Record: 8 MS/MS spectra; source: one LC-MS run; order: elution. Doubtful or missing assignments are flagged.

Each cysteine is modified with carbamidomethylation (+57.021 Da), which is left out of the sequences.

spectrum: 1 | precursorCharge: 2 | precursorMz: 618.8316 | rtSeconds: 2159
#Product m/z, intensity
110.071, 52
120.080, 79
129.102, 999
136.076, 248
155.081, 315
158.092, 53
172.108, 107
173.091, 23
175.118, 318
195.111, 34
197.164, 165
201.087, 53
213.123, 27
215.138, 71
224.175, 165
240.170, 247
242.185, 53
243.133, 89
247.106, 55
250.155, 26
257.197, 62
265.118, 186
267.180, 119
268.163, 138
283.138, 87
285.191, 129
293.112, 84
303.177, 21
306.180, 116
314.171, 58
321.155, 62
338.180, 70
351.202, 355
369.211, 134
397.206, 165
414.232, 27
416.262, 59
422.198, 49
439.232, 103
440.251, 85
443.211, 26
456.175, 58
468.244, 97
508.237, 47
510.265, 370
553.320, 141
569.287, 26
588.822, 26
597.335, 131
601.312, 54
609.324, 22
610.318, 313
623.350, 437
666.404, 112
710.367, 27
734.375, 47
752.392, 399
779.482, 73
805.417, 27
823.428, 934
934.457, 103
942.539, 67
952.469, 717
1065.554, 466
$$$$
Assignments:
- 136.076: imm Y
- 155.081: internal AT-H2O
- 158.092: y1-NH3
- 172.108: b1
- 173.091: internal AT
- 175.118: y1
- 201.087: internal EA
- 215.138: internal LE-CO
- 243.133: internal LE
- 247.106: internal TY-H2O
- 257.197: a2
- 265.118: internal TY
- 267.180: b2-H2O
- 268.163: b2-NH3
- 285.191: b2
- 314.171: internal LEA
- 321.155: y2-NH3
- 338.180: y2
- 397.206: b3-NH3
- 414.232: b3
- 422.198: y3-NH3
- 439.232: y3
- 443.211: internal LEAE
- 468.244: b4-NH3
- 510.265: y4
- 610.318: parent-NH3(2+)
- 623.350: y5
- 710.367: b6-NH3
- 734.375: y6-H2O
- 752.392: y6
- 805.417: y7-H2O
- 823.428: y7
- 934.457: y8-H2O
- 952.469: y8
- 1065.554: y9
Ranking: {"(carb)-KLEAEIATYR": "99%"}
Elemental formula: C54H89N15O18
Explained intensity: 65%
Measured neutral mass: 1235.649 Da
Apparently also in the isolation window: EYYLLHLQR (2+), giving b2 293.112, y2 303.177, y3 416.262, b3 456.175, y4 553.320, y5 666.404, y6 779.482

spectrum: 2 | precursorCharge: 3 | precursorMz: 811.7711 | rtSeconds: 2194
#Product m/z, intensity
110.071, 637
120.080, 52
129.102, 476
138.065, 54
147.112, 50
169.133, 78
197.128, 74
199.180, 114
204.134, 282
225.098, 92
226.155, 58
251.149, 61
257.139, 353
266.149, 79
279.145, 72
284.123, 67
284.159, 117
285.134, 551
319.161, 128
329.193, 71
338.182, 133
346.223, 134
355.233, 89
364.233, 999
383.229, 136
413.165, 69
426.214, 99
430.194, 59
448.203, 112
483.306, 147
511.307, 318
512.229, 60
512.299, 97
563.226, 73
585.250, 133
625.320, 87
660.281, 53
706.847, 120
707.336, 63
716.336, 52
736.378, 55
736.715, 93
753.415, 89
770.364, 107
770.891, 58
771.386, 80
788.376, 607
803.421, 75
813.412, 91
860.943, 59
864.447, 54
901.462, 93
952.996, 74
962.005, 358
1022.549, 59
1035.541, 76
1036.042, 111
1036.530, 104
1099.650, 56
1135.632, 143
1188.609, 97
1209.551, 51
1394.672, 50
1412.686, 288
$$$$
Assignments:
- 110.071: imm H
- 120.080: imm F
- 129.102: y1-H2O
- 147.112: y1
- 169.133: internal PV-CO
- 197.128: internal PV
- 199.180: a2
- 204.134: y2
- 226.155: internal KP
- 251.149: internal IH
- 257.139: internal HF-CO
- 266.149: internal PVS-H2O
- 284.123: internal PGE
- 284.159: internal PVS
- 285.134: internal HF
- 319.161: y3
- 346.223: b3-H2O
- 364.233: b3
- 383.229: internal PVSV
- 413.165: internal PGEE
- 430.194: y4-H2O
- 448.203: y4
- 483.306: a4
- 511.307: b4
- 563.226: y5
- 585.250: internal PKDEN(deam)
- 625.320: internal PGEEVI
- 706.847: y13(2+)
- 736.378: y20(3+)
- 736.715: y20(3+) iso1
- 770.364: y7-H2O
- 770.891: y14(2+)
- 771.386: y14(2+) iso1
- 788.376: y7
- 901.462: y8
- 952.996: y18-H2O(2+)
- 962.005: y18(2+)
- 1035.541: y19(2+)
- 1036.042: y19(2+) iso1
- 1394.672: y13-H2O
- 1412.686: y13
Ranking: {"LIHFPVSVKPGEEVIPKDEN(deam)GK": "99%"}
Elemental formula: C111H177N27O34
Explained intensity: 81%
Measured neutral mass: 2432.291 Da

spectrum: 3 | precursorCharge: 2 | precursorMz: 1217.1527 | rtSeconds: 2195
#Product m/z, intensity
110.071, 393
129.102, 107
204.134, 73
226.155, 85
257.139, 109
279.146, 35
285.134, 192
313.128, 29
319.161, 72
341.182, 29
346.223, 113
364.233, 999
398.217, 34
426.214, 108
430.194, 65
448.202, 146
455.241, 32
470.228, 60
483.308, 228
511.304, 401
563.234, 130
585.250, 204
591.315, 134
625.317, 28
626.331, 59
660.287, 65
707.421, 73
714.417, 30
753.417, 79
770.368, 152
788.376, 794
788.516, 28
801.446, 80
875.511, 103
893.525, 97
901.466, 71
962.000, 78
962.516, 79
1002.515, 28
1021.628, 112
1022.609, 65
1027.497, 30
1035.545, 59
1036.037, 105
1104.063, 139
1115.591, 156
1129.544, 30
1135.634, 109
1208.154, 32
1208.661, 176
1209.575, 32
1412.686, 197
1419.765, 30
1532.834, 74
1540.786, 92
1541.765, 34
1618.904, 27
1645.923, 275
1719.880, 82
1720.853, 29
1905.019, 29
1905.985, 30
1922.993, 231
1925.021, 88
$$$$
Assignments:
- 110.071: imm H
- 129.102: y1-H2O
- 204.134: y2
- 226.155: internal KP
- 257.139: internal HF-CO
- 285.134: internal HF
- 319.161: y3
- 341.182: internal PKD
- 346.223: b3-H2O
- 364.233: b3
- 398.217: internal IHF
- 430.194: y4-H2O
- 448.202: y4
- 483.308: a4
- 511.304: b4
- 563.234: y5
- 585.250: internal PKDEN(deam)
- 625.317: internal PGEEVI
- 707.421: b6
- 770.368: y7-H2O
- 788.376: y7
- 875.511: b8-H2O
- 893.525: b8
- 901.466: y8
- 962.000: y18(2+)
- 1021.628: b9
- 1035.545: y19(2+)
- 1104.063: y20(2+)
- 1115.591: b20(2+)
- 1208.154: parent-H2O(2+)
- 1208.661: parent-NH3(2+)
- 1412.686: y13
- 1532.834: b14
- 1540.786: y14
- 1645.923: b15
- 1905.019: y18-H2O
- 1905.985: y18-NH3
- 1922.993: y18
Ranking: {"LIHFPVSVKPGEEVIPKDEN(deam)GK": "99%"}
Elemental formula: C111H177N27O34
Explained intensity: 81%
Measured neutral mass: 2432.291 Da

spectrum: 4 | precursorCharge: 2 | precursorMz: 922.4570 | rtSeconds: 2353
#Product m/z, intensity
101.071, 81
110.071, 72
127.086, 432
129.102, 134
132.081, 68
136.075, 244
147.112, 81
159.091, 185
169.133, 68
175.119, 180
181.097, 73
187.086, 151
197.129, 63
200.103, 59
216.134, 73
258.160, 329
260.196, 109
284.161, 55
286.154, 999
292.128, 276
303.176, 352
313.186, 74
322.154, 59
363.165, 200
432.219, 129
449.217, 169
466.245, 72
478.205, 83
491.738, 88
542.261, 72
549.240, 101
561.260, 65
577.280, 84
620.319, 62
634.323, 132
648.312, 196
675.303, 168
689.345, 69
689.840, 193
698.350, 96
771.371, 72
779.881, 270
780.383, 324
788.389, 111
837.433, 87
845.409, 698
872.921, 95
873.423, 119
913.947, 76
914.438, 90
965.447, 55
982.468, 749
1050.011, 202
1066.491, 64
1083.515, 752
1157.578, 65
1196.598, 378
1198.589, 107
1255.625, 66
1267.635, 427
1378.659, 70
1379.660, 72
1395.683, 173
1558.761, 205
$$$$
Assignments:
- 101.071: imm Q
- 110.071: imm H
- 136.075: imm Y
- 159.091: imm W
- 175.119: y1
- 200.103: internal QA
- 258.160: a2
- 286.154: b2
- 292.128: internal YQ
- 303.176: y2
- 313.186: internal QAL
- 363.165: internal YQA
- 432.219: y3
- 449.217: b3
- 478.205: internal WYQ
- 491.738: y8(2+)
- 542.261: y9(2+)
- 549.240: internal WYQA
- 561.260: y4
- 577.280: b4
- 620.319: a5
- 634.323: y11(2+)
- 648.312: b5
- 675.303: y5
- 689.345: y12-H2O(2+)
- 689.840: y12-NH3(2+)
- 698.350: y12(2+)
- 771.371: b13(2+)
- 779.881: y13(2+)
- 780.383: y13(2+) iso1
- 788.389: y6
- 845.409: y7
- 872.921: y14(2+)
- 873.423: y14(2+) iso1
- 913.947: parent-NH3(2+)
- 965.447: y8-NH3
- 982.468: y8
- 1066.491: y9-NH3
- 1083.515: y9
- 1196.598: y10
- 1267.635: y11
- 1378.659: y12-NH3
- 1379.660: y12-NH3 iso1
- 1395.683: y12
- 1558.761: y13
Ranking: {"VWYQALTHGLNEEQR": "99%"}
Elemental formula: C82H122N24O25
Explained intensity: 82%
Measured neutral mass: 1842.899 Da

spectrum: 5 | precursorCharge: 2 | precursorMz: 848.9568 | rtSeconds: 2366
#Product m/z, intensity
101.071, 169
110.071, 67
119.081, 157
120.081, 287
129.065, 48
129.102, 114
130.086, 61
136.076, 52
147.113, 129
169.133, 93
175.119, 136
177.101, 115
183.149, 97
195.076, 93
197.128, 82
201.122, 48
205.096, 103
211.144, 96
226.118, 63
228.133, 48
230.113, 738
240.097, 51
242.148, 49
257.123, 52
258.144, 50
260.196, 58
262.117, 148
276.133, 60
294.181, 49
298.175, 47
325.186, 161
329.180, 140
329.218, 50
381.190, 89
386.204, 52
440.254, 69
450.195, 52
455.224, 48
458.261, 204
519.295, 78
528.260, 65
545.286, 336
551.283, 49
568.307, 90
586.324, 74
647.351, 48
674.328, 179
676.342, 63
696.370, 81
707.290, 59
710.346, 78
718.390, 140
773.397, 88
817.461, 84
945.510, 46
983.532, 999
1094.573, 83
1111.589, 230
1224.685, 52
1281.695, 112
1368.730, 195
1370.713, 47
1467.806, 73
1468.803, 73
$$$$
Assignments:
- 101.071: imm Q
- 175.119: y1
- 183.149: internal PL-CO
- 211.144: internal PL
- 226.118: internal QP
- 228.133: internal QV
- 230.113: b2
- 242.148: internal LQ
- 258.144: internal SGL
- 329.180: b3
- 386.204: internal SGLQ
- 455.224: b5-H2O
- 528.260: y4-NH3
- 545.286: y4
- 568.307: b6-H2O
- 586.324: b6
- 674.328: y5
- 696.370: b7-H2O
- 773.397: y6
- 983.532: y8
- 1094.573: y9-NH3
- 1111.589: y9
- 1224.685: y10
- 1281.695: y11
- 1368.730: y12
- 1467.806: y13
- 1468.803: y13 iso1
Ranking: {"TQVSGLQPLVEPCLR": "99%"}
Elemental formula: C73H125N21O23S
Explained intensity: 58%
Measured neutral mass: 1695.899 Da
Apparently also in the isolation window: STNFQEPVQPLTQQQVAQMQLK (3+), giving y1 147.113, y2 260.196, b4 450.195, y4 519.295, y5 647.351, y6 718.390, y7 817.461

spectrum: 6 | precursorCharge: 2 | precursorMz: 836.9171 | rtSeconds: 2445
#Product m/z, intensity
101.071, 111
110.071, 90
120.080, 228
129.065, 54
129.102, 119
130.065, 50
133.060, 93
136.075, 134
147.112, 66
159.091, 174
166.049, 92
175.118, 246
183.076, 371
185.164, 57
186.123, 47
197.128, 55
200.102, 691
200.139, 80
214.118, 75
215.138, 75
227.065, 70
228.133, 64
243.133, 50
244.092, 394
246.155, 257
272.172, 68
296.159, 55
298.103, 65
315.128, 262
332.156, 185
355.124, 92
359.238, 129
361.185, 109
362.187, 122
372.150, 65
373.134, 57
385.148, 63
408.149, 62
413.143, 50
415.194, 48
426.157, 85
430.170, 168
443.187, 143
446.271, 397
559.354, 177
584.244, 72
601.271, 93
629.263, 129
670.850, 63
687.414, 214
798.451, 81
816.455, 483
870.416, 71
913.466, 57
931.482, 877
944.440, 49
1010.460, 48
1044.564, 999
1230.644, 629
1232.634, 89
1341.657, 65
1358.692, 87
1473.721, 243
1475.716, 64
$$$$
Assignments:
- 101.071: imm Q
- 159.091: imm W
- 175.118: y1
- 183.076: b2-NH3
- 200.102: b2
- 244.092: internal QD
- 246.155: y2
- 298.103: b3-NH3
- 315.128: b3
- 355.124: internal DEQ-H2O
- 359.238: y3
- 372.150: internal QDQ
- 373.134: internal DEQ
- 415.194: a4
- 426.157: b4-NH3
- 430.170: internal DQW
- 443.187: b4
- 446.271: y4
- 559.354: y5
- 601.271: a5
- 629.263: b5
- 670.850: y11-H2O(2+)
- 687.414: y6
- 798.451: y7-H2O
- 816.455: y7
- 913.466: y8-H2O
- 931.482: y8
- 1044.564: y9
- 1230.644: y10
- 1358.692: y11
- 1473.721: y12
Ranking: {"AQDQWLDEQLSIAR": "99%"}
Elemental formula: C72H113N21O25
Explained intensity: 75%
Measured neutral mass: 1671.820 Da

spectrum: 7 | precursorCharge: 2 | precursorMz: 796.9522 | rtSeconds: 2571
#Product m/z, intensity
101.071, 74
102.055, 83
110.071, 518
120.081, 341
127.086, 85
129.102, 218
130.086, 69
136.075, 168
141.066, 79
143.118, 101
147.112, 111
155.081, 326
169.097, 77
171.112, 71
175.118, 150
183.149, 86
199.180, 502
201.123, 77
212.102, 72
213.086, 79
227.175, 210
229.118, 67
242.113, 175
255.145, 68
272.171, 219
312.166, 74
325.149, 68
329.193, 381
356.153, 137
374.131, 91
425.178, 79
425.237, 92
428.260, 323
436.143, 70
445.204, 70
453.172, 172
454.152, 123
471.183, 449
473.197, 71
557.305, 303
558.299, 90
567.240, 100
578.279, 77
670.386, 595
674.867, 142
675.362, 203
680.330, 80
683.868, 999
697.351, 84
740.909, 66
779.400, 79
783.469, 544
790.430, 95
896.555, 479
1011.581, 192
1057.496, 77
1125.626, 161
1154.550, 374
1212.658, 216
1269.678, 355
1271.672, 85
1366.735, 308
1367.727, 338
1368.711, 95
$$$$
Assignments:
- 102.055: imm E
- 127.086: internal PG-CO
- 155.081: internal PG
- 175.118: y1
- 199.180: a2
- 201.123: internal DL-CO
- 227.175: b2
- 229.118: internal DL
- 242.113: internal PGS
- 255.145: y2-NH3
- 272.171: y2
- 312.166: y3-NH3
- 329.193: y3
- 356.153: internal PGSN
- 374.131: internal GSND
- 428.260: y4
- 471.183: internal PGSND
- 557.305: y5
- 670.386: y6
- 674.867: y13-H2O(2+)
- 675.362: y13-NH3(2+)
- 680.330: b7-NH3
- 683.868: y13(2+)
- 697.351: b7
- 783.469: y7
- 896.555: y8
- 1011.581: y9
- 1125.626: y10
- 1212.658: y11
- 1269.678: y12
- 1366.735: y13
Ranking: {"LLPGSNDLLLEVGPR": "99%"}
Elemental formula: C71H121N19O22
Explained intensity: 65%
Measured neutral mass: 1591.890 Da

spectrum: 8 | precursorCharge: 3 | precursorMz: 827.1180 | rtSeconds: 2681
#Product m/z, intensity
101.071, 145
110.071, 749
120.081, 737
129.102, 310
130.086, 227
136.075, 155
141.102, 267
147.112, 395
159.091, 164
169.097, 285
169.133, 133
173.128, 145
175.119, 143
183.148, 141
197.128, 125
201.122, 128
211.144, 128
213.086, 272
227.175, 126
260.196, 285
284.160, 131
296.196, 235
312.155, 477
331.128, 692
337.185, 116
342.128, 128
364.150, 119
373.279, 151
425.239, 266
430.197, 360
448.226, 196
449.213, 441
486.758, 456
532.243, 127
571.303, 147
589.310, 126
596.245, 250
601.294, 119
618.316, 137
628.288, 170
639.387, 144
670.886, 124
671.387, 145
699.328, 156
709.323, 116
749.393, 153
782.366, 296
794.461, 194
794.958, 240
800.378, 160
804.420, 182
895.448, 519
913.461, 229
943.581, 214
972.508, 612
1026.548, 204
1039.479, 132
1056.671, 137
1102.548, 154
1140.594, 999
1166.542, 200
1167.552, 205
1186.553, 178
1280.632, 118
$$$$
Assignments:
- 101.071: imm Q
- 129.102: y1-H2O
- 130.086: y1-NH3
- 147.112: y1
- 337.185: internal PAPA
- 486.758: y9(2+)
- 601.294: y5-NH3
- 618.316: y5
- 628.288: b6
- 699.328: b7
- 782.366: b8-H2O
- 800.378: b8
- 804.420: y7
- 895.448: b9-H2O
- 913.461: b9
- 972.508: y9
- 1026.548: b10
- 1140.594: y11
Ranking: {"N(deam)AAQELATLLLSLPAPASVQQQSK": "75%", "NAAQ(deam)ELATLLLSLPAPASVQQQSK": "10%"}
The doubt is over which residue is modified.
Measured neutral mass: 2478.332 Da

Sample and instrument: Biological source: Homo sapiens. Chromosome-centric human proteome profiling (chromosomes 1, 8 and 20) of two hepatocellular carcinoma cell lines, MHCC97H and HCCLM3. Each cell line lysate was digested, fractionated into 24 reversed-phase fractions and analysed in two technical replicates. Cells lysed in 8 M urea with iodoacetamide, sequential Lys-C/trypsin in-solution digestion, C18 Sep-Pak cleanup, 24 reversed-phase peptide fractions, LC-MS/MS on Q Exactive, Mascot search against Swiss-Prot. Experimental condition: run type: fraction series; strain: HCCLM3; material: cells; health: hepatocellular carcinoma; method: Q Exactive, data-dependent LC-MS/MS. Fragmentation used: HCD.